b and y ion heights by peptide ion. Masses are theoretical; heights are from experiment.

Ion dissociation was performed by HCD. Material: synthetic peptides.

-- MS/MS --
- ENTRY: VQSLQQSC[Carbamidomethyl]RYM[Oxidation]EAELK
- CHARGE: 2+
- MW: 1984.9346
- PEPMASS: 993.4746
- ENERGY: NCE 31
Mass;RA;assignment
147.11;37;y1
228.13;65;b2
260.20;100;y2
315.17;39;b3
389.24;29;y3
428.25;12;b4
460.28;47;y4
556.31;13;b5
589.32;18;y5
684.37;4;b6
699.32;6;b11^2
736.35;5;y6
763.84;11;b12^2
779.85;11;y12^2
799.36;29;b13^2
836.40;10;y13^2
863.88;44;b14^2
879.91;50;y14^2
899.42;4;y7
920.42;13;b15^2
943.94;23;y15^2
1055.52;4;y8
1087.53;17;b9
1215.55;5;y9
1250.59;11;b10
1302.58;11;y10
1397.63;13;b11
1430.64;13;y11
1526.67;16;b12
1558.70;6;y12
1597.71;13;b13
1726.75;20;b14

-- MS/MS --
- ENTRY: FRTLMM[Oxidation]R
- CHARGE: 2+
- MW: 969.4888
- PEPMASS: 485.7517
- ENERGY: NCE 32
Mass;RA;assignment
175.12;100;y1
304.18;17;b2
405.22;2;b3
412.22;4;y6^2
453.19;3;y3
518.31;18;b4
566.28;4;y4
649.35;55;b5
667.33;25;y5
796.38;21;b6
823.43;13;y6

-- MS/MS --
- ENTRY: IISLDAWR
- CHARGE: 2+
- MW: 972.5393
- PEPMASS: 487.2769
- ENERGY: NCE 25
Mass;RA;assignment
175.12;1;y1
227.18;20;b2
314.21;3;b3
361.20;1;y2
374.19;1;y6^2
430.73;1;y7^2
432.24;4;y3
542.32;1;b5
547.26;8;y4
660.35;6;y5
747.38;100;y6
860.46;9;y7

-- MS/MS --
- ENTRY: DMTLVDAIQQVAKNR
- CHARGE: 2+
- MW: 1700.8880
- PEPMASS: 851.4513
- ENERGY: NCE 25
Mass;RA;assignment
175.12;14;y1
247.07;16;b2
289.16;32;y2
348.12;61;b3
417.26;31;y3
461.21;57;b4
478.79;1;y8^2
488.29;49;y4
514.30;27;y9^2
560.27;33;b5
571.82;26;y10^2
587.36;23;y5
621.35;36;y11^2
675.30;19;b6
677.89;41;y12^2
715.42;33;y6
728.42;62;y13^2
746.34;29;b7
793.94;55;y14^2
843.48;67;y7
859.42;19;b8
956.56;40;y8
987.48;4;b9
1027.60;49;y9
1115.54;5;b10
1142.63;100;y10
1214.61;9;b11
1241.70;47;y11
1285.65;5;b12
1354.78;10;y12
1413.74;1;b13
1455.83;4;y13
1527.78;3;b14

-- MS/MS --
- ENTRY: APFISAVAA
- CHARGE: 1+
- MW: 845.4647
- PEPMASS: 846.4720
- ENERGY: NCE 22
Mass;RA;assignment
161.09;1;y2
169.10;1;b2
260.16;1;y3
316.17;5;b3
418.23;2;y5
429.25;13;b4
516.28;13;b5
531.31;4;y6
587.32;31;b6
678.38;1;y7
686.39;100;b7
757.42;57;b8
775.43;1;y8

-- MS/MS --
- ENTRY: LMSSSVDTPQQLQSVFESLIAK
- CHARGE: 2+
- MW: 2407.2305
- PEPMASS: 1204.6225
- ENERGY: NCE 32
Mass;RA;assignment
147.11;14;y1
218.15;43;y2
245.13;56;b2
331.23;35;y3
332.16;35;b3
419.20;9;b4
444.32;15;y4
531.35;54;y5
605.30;13;b6
660.39;38;y6
720.32;22;b7
807.46;100;y7
821.37;24;b8
906.53;24;y8
993.56;62;y9
1121.62;9;y10
1234.70;17;y11

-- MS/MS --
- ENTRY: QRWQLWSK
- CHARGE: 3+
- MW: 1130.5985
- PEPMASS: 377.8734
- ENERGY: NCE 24
Mass;RA;assignment
143.09;2;b2^2
147.11;32;y1
210.62;4;y3^2
234.14;74;y2
236.13;3;b3^2
267.16;8;y4^2
285.17;13;b2
300.16;12;b4^2
356.70;1;b5^2
420.22;100;y3
424.23;1;y6^2
449.74;1;b6^2
471.25;29;b3
493.25;7;b7^2
502.28;20;y7^2
533.31;48;y4
599.30;30;b4
661.37;5;y5
712.39;7;b5
847.45;4;y6

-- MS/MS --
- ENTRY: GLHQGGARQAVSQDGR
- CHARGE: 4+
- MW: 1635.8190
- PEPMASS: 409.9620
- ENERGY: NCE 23
Mass;RA;assignment
171.11;6;b2
175.12;6;y1
232.14;18;y2
281.63;11;y5^2
347.17;26;y3
388.21;10;b12^3
401.21;10;y12^3
453.24;26;b9^2
475.23;16;y4
488.76;100;b10^2
538.29;33;b11^2
562.26;36;y5
572.79;14;y11^2
581.81;12;b12^2

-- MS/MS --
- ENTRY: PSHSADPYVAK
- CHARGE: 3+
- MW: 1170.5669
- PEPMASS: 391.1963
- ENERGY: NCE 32
Mass;RA;assignment
147.11;71;y1
161.58;11;b3^2
185.09;6;b2
205.10;46;b4^2
218.15;100;y2
240.61;24;b5^2
289.17;56;y5^2
298.13;94;b6^2
317.22;79;y3
322.15;36;b3
346.65;13;b7^2
409.18;26;b4
480.22;15;b5
480.28;56;y4
577.33;88;y5
595.25;77;b6
692.30;11;b7
763.40;4;y7
850.43;7;y8
855.36;16;b8

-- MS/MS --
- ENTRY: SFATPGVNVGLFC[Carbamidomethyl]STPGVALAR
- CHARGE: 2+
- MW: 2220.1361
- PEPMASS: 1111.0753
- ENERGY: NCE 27
Mass;RA;assignment
175.12;5;y1
235.11;15;b2
246.16;4;y2
306.14;26;b3
359.24;4;y3
407.19;23;b4
430.28;8;y4
660.34;11;b7
683.42;32;y7
774.38;5;b8
784.47;6;y8
871.50;9;y9
873.45;11;b9
907.98;100;y18^2
958.51;16;y19^2
1031.53;16;y10
1178.60;23;y11
1291.68;8;y12
1348.70;37;y13
1447.77;12;y14
1561.82;22;y15
1814.96;15;y18

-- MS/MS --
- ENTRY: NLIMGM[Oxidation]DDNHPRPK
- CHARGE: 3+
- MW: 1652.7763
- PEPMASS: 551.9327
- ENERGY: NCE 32
Mass;RA;assignment
147.11;28;y1
228.13;83;b2
244.17;33;y2
341.22;45;b3
497.32;91;y4
563.26;10;y9^2
591.77;70;y10^2
634.38;13;y5
657.29;100;y11^2
713.83;84;y12^2
748.42;12;y6

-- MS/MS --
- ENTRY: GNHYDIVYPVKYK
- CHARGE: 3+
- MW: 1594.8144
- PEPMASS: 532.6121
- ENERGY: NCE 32
Mass;RA;assignment
147.11;4;y1
172.07;1;b2
294.11;1;b5^2
309.13;8;b3
310.18;12;y2
317.70;38;y5^2
350.66;3;b6^2
399.23;14;y6^2
400.19;1;b7^2
438.27;20;y3
472.19;6;b4
505.31;1;y8^2
537.34;13;y4
587.22;30;b5
634.39;100;y5
700.30;63;b6
712.88;2;y11^2
797.46;30;y6
799.37;41;b7
896.52;3;y7
962.44;4;b8

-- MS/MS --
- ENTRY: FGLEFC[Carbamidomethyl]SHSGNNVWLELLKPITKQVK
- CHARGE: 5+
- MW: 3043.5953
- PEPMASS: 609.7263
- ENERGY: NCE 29
Mass;RA;assignment
147.11;11;y1
205.10;21;b2
246.18;3;y2
318.18;13;b3
374.24;3;y3
407.26;7;y7^2
447.22;11;b4
470.64;10;y12^3
471.31;13;y8^2
527.85;9;y9^2
532.67;13;y13^3
584.39;22;y10^2
594.29;4;b5
618.76;20;b11^2
648.92;72;y11^2
675.78;85;b12^2
705.46;94;y12^2
725.31;17;b13^2
798.50;100;y13^2
813.52;38;y7
866.80;12;y22^3
909.81;12;y23^3
941.61;7;y8
1054.70;4;y9

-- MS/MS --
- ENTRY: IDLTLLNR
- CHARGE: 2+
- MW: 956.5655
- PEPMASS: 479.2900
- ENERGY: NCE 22
Mass;RA;assignment
175.12;3;y1
229.12;73;b2
258.17;1;y4^2
289.16;14;y2
308.69;1;y5^2
342.20;21;b3
365.23;23;y6^2
402.25;46;y3
422.75;1;y7^2
443.25;19;b4
515.33;60;y4
556.33;9;b5
616.38;92;y5
669.42;2;b6
729.46;100;y6
783.46;1;b7
844.49;60;y7